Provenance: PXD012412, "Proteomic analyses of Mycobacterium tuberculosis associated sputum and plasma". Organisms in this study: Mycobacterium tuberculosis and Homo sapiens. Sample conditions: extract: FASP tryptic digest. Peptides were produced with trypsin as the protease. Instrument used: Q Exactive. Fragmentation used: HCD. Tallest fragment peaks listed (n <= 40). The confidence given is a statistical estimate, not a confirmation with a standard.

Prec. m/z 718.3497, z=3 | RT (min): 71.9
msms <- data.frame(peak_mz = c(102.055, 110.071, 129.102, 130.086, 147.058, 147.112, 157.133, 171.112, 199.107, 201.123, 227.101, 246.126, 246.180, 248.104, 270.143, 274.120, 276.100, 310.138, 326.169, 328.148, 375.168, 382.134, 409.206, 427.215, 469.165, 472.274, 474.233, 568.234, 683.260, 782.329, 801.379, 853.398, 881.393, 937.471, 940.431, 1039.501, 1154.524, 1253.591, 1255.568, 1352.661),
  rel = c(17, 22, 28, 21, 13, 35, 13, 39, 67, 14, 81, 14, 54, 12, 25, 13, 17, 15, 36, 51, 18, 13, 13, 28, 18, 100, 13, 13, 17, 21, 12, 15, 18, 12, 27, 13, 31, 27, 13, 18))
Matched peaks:
* 472.274 = y(4)
* 227.101 = internal PE
* 199.107 = b(2)
* 246.180 = y(2)
* 328.148 = b(3)
* 171.112 = a(2)
* 326.169 = internal PEV
* 147.112 = y(1)
* 1154.524 = y(10)
* 129.102 = y(1)-H2O
* 427.215 = b(4)
* 940.431 = y(8)
* 1253.591 = y(11)
* 110.071 = immonium H
* 130.086 = y(1)-NH3
* 469.165 = internal SHED
* 375.168 = internal VTC(+71.04)
* 1352.661 = y(12)
* 276.100 = internal TC(+71.04)
* 102.055 = immonium E
* 853.398 = y(7)
* 310.138 = b(3)-H2O
* 246.126 = internal C(+71.04)V-CO
* 201.123 = internal VT
* 1039.501 = y(9)
* 382.134 = internal HED
* 474.233 = internal VTC(+71.04)V
* 409.206 = b(4)-H2O
* 274.120 = internal C(+71.04)V
* 801.379 = b(7)
* 248.104 = internal TC(+71.04)-CO
Proposed peptide: TPEVTC(+71.04)VVVDVSHEDPEVK 70%